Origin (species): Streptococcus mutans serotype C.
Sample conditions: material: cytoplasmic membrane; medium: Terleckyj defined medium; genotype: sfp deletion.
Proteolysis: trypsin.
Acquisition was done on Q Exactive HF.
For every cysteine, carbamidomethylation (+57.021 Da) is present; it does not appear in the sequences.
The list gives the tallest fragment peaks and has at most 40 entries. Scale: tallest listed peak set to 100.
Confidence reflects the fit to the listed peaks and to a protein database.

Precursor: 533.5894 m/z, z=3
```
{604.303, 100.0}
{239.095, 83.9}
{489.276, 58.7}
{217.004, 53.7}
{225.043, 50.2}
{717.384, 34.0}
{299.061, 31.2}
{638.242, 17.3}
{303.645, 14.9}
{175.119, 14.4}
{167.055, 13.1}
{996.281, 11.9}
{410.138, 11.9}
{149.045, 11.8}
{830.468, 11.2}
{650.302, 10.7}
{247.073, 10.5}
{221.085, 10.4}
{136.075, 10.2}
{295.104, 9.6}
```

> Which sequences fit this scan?
MDYLDMLIDSLNR, probability 99%

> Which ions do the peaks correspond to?
y1 = 175.12; y4 = 489.28; y5 = 604.30; y6 = 717.38; y7 = 830.47; b2 = 247.07; b3 = 410.14; b5 = 638.24; immonium Y = 136.08

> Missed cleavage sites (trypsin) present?
None were missed.